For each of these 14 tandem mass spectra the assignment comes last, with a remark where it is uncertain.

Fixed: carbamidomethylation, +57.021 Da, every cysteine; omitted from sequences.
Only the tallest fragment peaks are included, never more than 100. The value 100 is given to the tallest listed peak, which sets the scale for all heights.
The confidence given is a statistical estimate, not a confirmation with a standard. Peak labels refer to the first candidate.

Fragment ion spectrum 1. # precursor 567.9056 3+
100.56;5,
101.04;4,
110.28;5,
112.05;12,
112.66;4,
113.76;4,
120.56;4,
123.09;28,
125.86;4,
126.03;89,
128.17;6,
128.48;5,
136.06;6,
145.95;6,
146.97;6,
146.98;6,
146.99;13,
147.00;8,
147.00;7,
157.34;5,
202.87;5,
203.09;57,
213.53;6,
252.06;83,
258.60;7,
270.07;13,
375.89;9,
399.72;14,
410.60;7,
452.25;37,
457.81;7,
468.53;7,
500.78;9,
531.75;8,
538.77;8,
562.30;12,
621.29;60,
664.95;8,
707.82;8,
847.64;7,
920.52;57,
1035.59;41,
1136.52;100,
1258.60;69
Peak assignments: 621.29: b5
Rank 1: VSDYRDDDNDDMLK picked at isotope +1
Confidence: very low, 30%
Could also be: VSDYRDDDN(deam)DDMLK (very low, 10%)
The 1 Da shift has two readings: isotope or deamidation.

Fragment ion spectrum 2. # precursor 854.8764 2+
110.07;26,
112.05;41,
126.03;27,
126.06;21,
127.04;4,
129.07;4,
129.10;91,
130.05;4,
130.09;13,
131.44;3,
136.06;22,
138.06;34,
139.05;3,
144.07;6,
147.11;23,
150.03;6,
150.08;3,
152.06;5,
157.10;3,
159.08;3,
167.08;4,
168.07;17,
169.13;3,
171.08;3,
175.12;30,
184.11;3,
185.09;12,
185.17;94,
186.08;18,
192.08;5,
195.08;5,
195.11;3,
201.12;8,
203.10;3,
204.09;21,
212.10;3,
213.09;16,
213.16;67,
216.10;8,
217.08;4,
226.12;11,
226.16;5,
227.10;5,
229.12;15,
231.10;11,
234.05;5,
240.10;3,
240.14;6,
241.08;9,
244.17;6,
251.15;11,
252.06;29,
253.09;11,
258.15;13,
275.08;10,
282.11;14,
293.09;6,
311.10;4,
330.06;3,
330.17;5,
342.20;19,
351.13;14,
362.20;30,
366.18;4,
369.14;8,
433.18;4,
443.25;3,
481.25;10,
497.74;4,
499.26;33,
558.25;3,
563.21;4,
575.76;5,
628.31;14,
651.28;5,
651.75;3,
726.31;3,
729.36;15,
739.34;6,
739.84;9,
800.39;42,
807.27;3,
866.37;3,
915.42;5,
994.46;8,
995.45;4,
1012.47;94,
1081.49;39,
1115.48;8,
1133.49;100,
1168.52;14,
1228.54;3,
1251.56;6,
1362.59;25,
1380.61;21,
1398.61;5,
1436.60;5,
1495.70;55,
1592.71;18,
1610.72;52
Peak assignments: 147.11: y1 | 362.20: y3 | 499.26: y4 | 628.31: y5 | 729.36: y6 | 800.39: y7 | 915.42: y8 | 1012.47: y9 | 213.16: b2 | 342.20: b3 | 443.25: b4 | 129.10: y1-18 | 130.09: y1-17 | 258.15: y2-17 | 481.25: y4-18 | 994.46: y9-18 | 995.45: y9-17 | 497.74: y9-18^2 | 1081.49: y10-98 | 1168.52: y11-98 | 1398.61: y13-98 | 185.17: a2 | 330.17: internal VET | 651.28: internal PDATEH | 110.07: imm. H
Rank 1: IVETSS(ph)PDATEHSQK
Confidence: high, 95%
Could also be: none close
Matched intensity: 43% | Bond coverage: 11 of 14 | Protein match: Protein kinase domain-containing protein (A0A913WWU9)

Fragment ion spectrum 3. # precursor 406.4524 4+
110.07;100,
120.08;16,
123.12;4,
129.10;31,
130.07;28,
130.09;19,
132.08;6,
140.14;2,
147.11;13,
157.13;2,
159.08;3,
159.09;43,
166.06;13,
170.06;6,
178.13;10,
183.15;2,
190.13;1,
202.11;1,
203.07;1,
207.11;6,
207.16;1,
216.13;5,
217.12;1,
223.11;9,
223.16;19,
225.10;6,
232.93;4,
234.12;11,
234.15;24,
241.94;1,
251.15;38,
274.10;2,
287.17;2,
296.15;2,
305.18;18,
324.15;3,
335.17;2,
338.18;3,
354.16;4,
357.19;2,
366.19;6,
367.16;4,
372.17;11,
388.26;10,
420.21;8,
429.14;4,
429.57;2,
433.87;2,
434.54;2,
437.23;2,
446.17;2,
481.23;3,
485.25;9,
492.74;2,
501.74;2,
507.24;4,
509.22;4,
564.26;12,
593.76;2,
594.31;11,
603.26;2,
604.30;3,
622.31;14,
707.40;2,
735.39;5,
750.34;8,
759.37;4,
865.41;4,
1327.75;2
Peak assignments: 147.11: y1 | 234.15: y2 | 305.18: y3 | 420.21: y4 | 507.24: y5 | 564.26: y6 | 750.34: y7 | 251.15: b2 | 338.18: b3 | 485.25: b4 | 622.31: b5 | 735.39: b6 | 129.10: y1-18 | 130.09: y1-17 | 216.13: y2-18 | 217.12: y2-17 | 287.17: y3-18 | 367.16: y7-17^2 | 234.12: b4-18^2 | 604.30: b5-18 | 223.16: a2 | 594.31: a5 | 707.40: a6 | 159.08: internal AS | 203.07: internal SD | 225.10: internal HS | 274.10: internal SDA | 296.15: internal HW-28 | 324.15: internal HW | 354.16: internal HSF-18 | 372.17: internal HSF | 437.23: internal LHW | 446.17: internal WGSD | 509.22: internal HSFH | 110.07: imm. H | 120.08: imm. F | 159.09: imm. W
Rank 1: LHSFHLHWGSDASK picked at isotope +1
Confidence: very high, 99%
Could also be: none close
Matched intensity: 76% | Bond coverage: 12 of 13

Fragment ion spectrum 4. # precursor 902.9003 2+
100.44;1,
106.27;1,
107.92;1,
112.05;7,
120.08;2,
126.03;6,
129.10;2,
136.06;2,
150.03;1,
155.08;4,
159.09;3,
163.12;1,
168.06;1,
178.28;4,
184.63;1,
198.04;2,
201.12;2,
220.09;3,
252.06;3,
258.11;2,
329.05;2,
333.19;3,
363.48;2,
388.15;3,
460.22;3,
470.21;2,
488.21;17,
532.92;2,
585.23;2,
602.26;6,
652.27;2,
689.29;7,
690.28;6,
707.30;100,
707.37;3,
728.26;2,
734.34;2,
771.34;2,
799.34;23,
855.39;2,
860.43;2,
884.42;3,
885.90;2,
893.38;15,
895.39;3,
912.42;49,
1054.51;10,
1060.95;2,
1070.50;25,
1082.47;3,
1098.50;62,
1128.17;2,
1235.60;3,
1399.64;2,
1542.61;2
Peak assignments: 220.09: y2 | 707.30: y7 | 893.38: y8 | 652.27: b6 | 799.34: b7 | 912.42: b8 | 1098.50: b9 | 1399.64: b12 | 388.15: y4-18 | 689.29: y7-18 | 690.28: y7-17 | 895.39: b8-17 | 771.34: a7 | 884.42: a8 | 1070.50: a9 | 155.08: internal PG | 488.21: internal PGFGE | 602.26: internal PGFGEN | 120.08: imm. F | 159.09: imm. W
Rank 1: VDEHGNFLWPGFGENS
Confidence: high, 90%
Could also be: none close
Matched intensity: 79% | Bond coverage: 6 of 15

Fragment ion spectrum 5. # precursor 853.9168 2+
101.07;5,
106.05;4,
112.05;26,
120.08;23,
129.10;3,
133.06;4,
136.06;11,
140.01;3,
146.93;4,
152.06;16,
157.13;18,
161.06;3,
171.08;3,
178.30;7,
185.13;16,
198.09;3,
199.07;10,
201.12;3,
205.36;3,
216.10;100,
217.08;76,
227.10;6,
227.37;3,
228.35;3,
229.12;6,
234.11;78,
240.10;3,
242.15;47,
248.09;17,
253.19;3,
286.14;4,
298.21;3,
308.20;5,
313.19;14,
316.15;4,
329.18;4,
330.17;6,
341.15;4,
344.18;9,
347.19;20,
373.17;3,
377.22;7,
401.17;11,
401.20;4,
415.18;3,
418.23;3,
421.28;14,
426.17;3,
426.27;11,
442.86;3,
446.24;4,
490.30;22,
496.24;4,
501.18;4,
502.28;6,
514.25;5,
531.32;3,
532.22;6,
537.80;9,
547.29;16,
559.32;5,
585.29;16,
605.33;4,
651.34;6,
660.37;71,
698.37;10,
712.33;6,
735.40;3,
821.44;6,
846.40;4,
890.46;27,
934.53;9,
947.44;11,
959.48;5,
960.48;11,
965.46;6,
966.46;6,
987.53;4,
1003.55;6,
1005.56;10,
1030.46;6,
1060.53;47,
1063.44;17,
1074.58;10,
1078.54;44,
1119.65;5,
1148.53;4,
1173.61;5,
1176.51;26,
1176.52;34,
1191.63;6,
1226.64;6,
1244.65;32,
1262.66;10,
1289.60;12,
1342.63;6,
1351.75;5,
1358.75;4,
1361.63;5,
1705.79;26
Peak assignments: 106.05: y1 | 234.11: y2 | 347.19: y3 | 418.23: y4 | 1351.75: y13 | 1063.44: b10 | 1176.52: b11 | 1289.60: b12 | 216.10: y2-18 | 217.08: y2-17 | 329.18: y3-18 | 330.17: y3-17 | 401.20: y4-17 | 171.08: b2-18 | 965.46: b10-98 | 1078.54: b11-98 | 1191.63: b12-98 | 1262.66: b13-98 | 1342.63: b13-18 | 286.14: internal DGI | 298.21: internal ILA | 308.20: internal PPL | 313.19: internal AIQ | 401.17: internal IDDG | 421.28: internal PPLI | 426.27: internal LAIQ | 651.34: internal PPLIDD | 101.07: imm. Q | 966.46: b10-98+i
Rank 1: TSS(ph)PPLIDDGILAIQS
Confidence: low, 45%
Could also be: TS(ph)SPPLIDDGILAIQS (very low, 35%); T(ph)SSPPLIDDGILAIQS (very low, 10%)
The fragments leave the site open.
Protein match: SAM domain-containing protein (A0A913YAG4)

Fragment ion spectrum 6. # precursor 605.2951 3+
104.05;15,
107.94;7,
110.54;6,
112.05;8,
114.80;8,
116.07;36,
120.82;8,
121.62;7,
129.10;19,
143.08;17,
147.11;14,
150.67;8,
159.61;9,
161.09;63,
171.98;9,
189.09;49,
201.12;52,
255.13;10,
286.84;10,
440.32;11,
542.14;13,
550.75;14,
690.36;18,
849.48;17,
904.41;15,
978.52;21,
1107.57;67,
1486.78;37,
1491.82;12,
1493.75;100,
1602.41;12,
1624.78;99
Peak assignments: 147.11: y1 | 849.48: y7 | 978.52: y8 | 1107.57: y9 | 1493.75: y13 | 1624.78: y14 | 189.09: b2 | 129.10: y1-18 | 161.09: a2 | 201.12: internal TV | 104.05: imm. M
Rank 1: STMDATVEEGQEFIKK picked at isotope +1
Confidence: high, 90%
Could also be: none close
Matched intensity: 65% | Bond coverage: 6 of 15 | Protein match: Uncharacterized protein (A0A913X9C8)

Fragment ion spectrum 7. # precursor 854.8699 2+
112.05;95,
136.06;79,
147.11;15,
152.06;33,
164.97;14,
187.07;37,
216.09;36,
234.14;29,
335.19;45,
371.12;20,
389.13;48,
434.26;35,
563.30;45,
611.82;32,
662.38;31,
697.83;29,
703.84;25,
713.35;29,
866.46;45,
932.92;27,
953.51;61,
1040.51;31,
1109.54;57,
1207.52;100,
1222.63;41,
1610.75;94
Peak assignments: 147.11: y1 | 234.14: y2 | 335.19: y3 | 434.26: y4 | 563.30: y5 | 662.38: y6 | 866.46: y8 | 1040.51: y10 | 1207.52: y11 | 187.07: b2 | 389.13: b4 | 1109.54: y11-98 | 1222.63: y12-98 | 611.82: y12-98^2 | 371.12: b4-18
Rank 1: DASDIS(ph)SSGFVEVTSK
Confidence: high, 95%
Could also be: none close
Matched intensity: 54% | Bond coverage: 11 of 15

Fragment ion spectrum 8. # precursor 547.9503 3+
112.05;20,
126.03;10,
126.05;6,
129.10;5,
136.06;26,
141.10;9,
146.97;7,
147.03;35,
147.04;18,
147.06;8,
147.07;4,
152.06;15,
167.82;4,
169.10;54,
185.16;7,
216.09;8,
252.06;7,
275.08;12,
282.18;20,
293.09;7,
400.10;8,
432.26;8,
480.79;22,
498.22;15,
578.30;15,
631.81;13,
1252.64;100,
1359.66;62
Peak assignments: 631.81: y11^2 | 1359.66: y12 | 169.10: b2 | 282.18: b3 | 129.10: y1-18 | 141.10: a2
Rank 1: APIPNQQNGALNFEK picked at isotope +1
Confidence: low, 50%
Could also be: none close

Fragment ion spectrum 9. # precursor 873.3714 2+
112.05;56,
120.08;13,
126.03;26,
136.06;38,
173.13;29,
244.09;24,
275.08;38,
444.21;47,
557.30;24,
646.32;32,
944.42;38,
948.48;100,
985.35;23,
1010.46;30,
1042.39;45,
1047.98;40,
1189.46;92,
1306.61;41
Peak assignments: 646.32: y6 | 1042.39: y10 | 1189.46: y11 | 444.21: b4 | 557.30: b5 | 173.13: a2 | 244.09: internal QD | 120.08: imm. F
Rank 1: SIQDIFGGDS(ph)PRGEST
Confidence: high, 85%
Could also be: none close
Matched intensity: 42% | Bond coverage: 4 of 15 | Protein match: Uncharacterized protein (A0A913WWE5)

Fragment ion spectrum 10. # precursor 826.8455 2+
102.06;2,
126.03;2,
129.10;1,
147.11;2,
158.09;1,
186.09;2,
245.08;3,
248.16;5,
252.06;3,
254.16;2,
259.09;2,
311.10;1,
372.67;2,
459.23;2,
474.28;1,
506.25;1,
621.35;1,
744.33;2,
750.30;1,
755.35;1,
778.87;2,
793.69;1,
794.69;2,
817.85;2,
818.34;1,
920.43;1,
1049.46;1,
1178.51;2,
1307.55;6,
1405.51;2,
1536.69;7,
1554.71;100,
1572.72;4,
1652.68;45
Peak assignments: 147.11: y1 | 248.16: y2 | 506.25: y4 | 474.28: b4 | 621.35: b5 | 129.10: y1-18 | 920.43: b8-98 | 1049.46: b9-98 | 1178.51: b10-98 | 1307.55: b11-98 | 817.85: prec-18^2 | 818.34: prec-17^2 | 1652.68: prec | 102.06: imm. E
Rank 1: RAFVFS(ph)DDEEETK
Confidence: high, 90%
Could also be: none close
Matched intensity: 33% | Bond coverage: 5 of 12 | Protein match: Eukaryotic translation initiation factor 3 subunit C (A0A913WVC0)

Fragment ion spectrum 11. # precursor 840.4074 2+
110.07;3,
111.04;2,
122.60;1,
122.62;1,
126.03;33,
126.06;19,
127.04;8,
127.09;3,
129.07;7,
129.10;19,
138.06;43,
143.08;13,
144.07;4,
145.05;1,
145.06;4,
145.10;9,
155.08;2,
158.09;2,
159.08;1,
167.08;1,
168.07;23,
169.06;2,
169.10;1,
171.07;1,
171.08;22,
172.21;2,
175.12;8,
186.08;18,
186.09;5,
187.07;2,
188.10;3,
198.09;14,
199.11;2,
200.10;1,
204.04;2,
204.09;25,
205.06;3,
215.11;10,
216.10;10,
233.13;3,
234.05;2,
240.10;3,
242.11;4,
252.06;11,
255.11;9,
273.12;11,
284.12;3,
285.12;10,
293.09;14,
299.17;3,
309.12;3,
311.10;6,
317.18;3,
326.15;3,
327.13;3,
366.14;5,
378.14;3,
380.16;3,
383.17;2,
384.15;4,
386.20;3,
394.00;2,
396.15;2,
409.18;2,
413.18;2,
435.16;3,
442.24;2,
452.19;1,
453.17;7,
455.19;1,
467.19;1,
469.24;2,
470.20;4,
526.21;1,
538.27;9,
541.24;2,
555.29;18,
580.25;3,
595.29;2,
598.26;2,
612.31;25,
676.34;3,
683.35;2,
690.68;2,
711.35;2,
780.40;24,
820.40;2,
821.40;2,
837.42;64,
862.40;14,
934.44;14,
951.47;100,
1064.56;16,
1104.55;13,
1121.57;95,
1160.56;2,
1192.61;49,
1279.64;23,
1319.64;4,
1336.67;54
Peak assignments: 175.12: y1 | 442.24: y4 | 555.29: y5 | 612.31: y6 | 683.35: y7 | 780.40: y8 | 837.42: y9 | 951.47: y10 | 1064.56: y11 | 1121.57: y12 | 1192.61: y13 | 1279.64: y14 | 1336.67: y15 | 129.07: b2 | 216.10: b3 | 158.09: y1-17 | 538.27: y5-17 | 595.29: y6-17 | 820.40: y9-17 | 934.44: y10-17 | 1104.55: y12-17 | 1319.64: y15-17 | 198.09: b3-18 | 326.15: b4-18 | 327.13: b4-17 | 383.17: b5-18 | 384.15: b5-17 | 470.20: b6-18 | 541.24: b7-18 | 598.26: b8-18 | 711.35: b9-18 | 188.10: a3 | 127.09: internal GP-28 | 143.08: internal GP(ox)-28 | 145.06: internal GS | 155.08: internal GP | 159.08: internal SA | 169.10: internal PA | 171.08: internal GP(ox) | 186.09: internal QG | 242.11: internal AGP(ox) | 255.11: internal GSQ-18 | 273.12: internal GSQ | 284.12: internal GP(ox)P(ox) | 821.40: y9-17+i
Rank 1: AGSQGSAGINGPAGP(ox)P(ox)GPR
Confidence: moderate, 65%
Could also be: AGSQGSAGINGPAGPP(ox)GP(ox)R (very low, 5%)
The fragments leave the site open.

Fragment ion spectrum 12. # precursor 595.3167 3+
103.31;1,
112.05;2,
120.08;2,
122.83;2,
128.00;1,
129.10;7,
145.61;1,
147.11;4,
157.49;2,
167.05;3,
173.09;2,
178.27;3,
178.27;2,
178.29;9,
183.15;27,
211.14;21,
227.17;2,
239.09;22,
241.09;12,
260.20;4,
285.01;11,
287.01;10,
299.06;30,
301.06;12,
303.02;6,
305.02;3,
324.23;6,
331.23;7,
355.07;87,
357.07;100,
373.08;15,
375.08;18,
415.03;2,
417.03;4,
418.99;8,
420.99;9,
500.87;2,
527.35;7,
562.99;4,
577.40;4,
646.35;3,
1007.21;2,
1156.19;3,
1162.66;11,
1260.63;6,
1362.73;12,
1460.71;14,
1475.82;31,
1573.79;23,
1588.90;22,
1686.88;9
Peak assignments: 147.11: y1 | 260.20: y2 | 331.23: y3 | 527.35: y5 | 1260.63: y11 | 1460.71: y13 | 1573.79: y14 | 1686.88: y15 | 211.14: b2 | 324.23: b3 | 129.10: y1-18 | 1162.66: y11-98 | 646.35: y12-98^2 | 1362.73: y13-98 | 1475.82: y14-98 | 1588.90: y15-98 | 183.15: a2
Rank 1: PLLAEPERSPS(ph)PVALK
Confidence: low, 55%
Could also be: PLLAEPERS(ph)PSPVALK (low, 45%)
The fragments leave the site open.
Protein match: Uncharacterized protein (A0A913XP83)

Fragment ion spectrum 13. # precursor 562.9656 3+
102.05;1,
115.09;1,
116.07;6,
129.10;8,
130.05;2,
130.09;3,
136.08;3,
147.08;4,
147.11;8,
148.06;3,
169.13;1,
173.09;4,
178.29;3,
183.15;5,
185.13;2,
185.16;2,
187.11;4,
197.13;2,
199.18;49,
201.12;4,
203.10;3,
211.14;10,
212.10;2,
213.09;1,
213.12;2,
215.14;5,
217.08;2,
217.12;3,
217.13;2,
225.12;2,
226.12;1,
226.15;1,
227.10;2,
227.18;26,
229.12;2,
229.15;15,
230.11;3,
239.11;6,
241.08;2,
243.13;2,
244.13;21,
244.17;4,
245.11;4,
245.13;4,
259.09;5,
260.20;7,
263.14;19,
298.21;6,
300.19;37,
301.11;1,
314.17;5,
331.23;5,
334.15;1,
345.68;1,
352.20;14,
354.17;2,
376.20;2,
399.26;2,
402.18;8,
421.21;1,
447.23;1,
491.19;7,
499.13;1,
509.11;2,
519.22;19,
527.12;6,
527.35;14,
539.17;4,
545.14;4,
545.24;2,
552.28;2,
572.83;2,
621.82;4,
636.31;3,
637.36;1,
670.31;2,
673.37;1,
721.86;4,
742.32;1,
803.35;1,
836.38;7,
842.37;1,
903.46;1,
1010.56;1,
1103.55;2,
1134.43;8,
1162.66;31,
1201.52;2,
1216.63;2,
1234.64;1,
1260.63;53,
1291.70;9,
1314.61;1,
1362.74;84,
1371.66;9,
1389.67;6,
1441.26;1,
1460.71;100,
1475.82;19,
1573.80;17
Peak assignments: 147.11: y1 | 260.20: y2 | 331.23: y3 | 527.35: y5 | 1260.63: y11 | 1389.67: y12 | 1460.71: y13 | 1573.80: y14 | 227.18: b2 | 298.21: b3 | 129.10: y1-18 | 130.09: y1-17 | 1162.66: y11-98 | 621.82: y11-18^2 | 1291.70: y12-98 | 1371.66: y12-18 | 1362.74: y13-98 | 721.86: y13-18^2 | 1475.82: y14-98 | 670.31: b12-17^2 | 199.18: a2 | 169.13: internal PV-28 | 185.13: internal LA | 197.13: internal PV | 227.10: internal EP | 314.17: internal LAE | 102.05: imm. E
Rank 1: LLAEPERSPS(ph)PVALK
Confidence: moderate, 70%
Could also be: LLAEPERS(ph)PSPVALK (very low, 30%)
The fragments leave the site open.
Protein match: Uncharacterized protein (A0A913XP83)

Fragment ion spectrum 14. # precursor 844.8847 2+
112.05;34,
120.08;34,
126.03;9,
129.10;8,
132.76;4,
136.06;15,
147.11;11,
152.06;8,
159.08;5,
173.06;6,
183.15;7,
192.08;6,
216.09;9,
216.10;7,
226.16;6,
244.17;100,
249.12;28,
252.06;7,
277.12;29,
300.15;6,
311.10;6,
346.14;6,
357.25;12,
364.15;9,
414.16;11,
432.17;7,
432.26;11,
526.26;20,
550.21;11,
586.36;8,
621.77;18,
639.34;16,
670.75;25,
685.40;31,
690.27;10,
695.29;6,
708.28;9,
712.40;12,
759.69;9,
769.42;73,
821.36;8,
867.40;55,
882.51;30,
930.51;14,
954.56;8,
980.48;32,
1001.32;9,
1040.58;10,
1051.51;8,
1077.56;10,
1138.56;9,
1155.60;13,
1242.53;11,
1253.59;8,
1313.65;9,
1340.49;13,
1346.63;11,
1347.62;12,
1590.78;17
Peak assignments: 147.11: y1 | 244.17: y2 | 357.25: y3 | 586.36: y6 | 867.40: y9 | 980.48: y10 | 1051.51: y11 | 526.26: y11^2 | 1138.56: y12 | 1253.59: y13 | 277.12: b2 | 364.15: b3 | 550.21: b5 | 708.28: b7 | 821.36: b8 | 129.10: y1-18 | 226.16: y2-18 | 712.40: y8-98 | 769.42: y9-98 | 882.51: y10-98 | 1040.58: y12-98 | 1155.60: y13-98 | 346.14: b3-18 | 690.27: b7-18 | 1346.63: b15-98 | 249.12: a2 | 159.08: internal SA | 120.08: imm. F
Rank 1: FESADSAIGGS(ph)TGAIPK picked at isotope +1
Confidence: high, 95%
Could also be: none close
Matched intensity: 61% | Bond coverage: 11 of 16 | Protein match: LIM zinc-binding domain-containing protein (A0A913WS59)

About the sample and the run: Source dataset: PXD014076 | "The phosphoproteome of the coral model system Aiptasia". The sample comes from Exaiptasia diaphana. Phosphoproteomics of the sea anemone Aiptasia comparing aposymbiotic (symbiont-free) and symbiotic anemones. enzyme=trypsin. Multiply charged fragments may be listed at their singly charged m/z, since the data were charge-deconvoluted.